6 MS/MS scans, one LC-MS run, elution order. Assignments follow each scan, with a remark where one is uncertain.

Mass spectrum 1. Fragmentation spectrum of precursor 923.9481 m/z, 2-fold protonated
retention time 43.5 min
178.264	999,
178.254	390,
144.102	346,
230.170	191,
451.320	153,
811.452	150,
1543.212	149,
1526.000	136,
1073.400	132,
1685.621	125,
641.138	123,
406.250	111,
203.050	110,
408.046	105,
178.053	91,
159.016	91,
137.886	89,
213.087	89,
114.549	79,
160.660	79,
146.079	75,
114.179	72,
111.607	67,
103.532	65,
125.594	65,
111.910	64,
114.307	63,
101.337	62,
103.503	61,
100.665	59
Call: unidentified

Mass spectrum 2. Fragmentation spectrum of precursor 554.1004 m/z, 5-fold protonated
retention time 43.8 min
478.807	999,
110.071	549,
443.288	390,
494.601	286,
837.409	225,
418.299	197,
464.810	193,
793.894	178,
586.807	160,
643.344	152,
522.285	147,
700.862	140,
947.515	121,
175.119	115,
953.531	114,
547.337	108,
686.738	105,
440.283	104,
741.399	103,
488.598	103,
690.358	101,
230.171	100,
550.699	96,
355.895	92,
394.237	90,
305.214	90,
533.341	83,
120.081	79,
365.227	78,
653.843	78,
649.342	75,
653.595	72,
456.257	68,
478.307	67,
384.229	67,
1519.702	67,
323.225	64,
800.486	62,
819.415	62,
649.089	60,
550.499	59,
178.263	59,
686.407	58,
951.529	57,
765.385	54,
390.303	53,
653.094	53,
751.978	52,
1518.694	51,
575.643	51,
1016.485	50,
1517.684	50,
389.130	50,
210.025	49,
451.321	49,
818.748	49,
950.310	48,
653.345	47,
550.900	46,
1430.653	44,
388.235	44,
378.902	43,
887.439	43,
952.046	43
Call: unidentified

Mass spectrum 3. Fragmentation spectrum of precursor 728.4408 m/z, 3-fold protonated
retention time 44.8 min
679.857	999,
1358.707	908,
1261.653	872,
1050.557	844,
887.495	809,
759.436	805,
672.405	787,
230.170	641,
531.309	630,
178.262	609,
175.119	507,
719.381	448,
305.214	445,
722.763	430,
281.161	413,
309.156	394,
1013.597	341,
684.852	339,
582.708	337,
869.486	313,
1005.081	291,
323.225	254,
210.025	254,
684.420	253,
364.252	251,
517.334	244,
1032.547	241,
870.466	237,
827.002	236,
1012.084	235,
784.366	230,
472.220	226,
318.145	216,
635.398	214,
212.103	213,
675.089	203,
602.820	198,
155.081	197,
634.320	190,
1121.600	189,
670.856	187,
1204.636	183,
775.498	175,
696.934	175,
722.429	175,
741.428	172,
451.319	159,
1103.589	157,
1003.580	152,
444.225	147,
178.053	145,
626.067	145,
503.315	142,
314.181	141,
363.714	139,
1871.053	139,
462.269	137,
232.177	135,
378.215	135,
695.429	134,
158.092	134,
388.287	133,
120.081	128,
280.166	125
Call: no confident match

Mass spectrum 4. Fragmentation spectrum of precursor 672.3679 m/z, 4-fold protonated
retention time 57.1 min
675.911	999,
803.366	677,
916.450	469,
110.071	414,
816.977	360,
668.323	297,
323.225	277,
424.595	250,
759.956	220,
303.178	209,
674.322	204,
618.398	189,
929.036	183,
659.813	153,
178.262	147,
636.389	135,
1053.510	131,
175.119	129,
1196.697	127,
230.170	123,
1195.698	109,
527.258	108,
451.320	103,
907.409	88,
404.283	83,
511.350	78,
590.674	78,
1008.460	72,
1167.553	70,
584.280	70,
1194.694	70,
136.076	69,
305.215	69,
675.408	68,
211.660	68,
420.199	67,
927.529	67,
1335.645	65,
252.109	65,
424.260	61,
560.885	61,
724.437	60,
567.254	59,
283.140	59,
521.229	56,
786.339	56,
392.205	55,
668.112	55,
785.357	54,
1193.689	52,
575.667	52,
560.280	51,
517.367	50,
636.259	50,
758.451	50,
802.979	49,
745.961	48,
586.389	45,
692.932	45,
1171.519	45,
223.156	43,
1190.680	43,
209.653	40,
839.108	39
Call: unassigned

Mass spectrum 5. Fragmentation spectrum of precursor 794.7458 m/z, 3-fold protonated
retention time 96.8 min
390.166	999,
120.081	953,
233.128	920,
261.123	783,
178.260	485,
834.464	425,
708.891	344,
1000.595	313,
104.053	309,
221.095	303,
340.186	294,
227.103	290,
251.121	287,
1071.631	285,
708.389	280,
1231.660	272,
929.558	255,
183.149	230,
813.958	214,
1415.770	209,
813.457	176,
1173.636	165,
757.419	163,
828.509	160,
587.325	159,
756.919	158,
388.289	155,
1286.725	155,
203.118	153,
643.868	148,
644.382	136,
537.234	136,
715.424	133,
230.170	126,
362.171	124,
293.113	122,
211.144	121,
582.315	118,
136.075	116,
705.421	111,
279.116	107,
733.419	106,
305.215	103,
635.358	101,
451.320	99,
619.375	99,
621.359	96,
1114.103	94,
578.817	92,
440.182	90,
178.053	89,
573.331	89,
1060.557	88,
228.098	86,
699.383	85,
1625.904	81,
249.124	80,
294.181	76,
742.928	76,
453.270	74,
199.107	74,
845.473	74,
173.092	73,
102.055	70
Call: none found

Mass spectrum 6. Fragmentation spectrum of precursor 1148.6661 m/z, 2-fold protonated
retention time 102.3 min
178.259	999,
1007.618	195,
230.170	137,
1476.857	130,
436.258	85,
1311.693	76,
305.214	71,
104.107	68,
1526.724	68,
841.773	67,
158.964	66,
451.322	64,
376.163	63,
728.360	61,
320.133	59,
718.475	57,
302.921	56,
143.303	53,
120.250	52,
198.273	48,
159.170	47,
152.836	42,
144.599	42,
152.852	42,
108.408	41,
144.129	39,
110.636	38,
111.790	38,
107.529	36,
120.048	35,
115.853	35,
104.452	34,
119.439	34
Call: unassigned

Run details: The sample was taken from Mus musculus. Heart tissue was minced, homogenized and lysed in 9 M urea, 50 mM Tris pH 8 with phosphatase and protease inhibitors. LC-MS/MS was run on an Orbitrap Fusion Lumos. Digestion: trypsin. Instrument and fragmentation method: Orbitrap Fusion Lumos, HCD.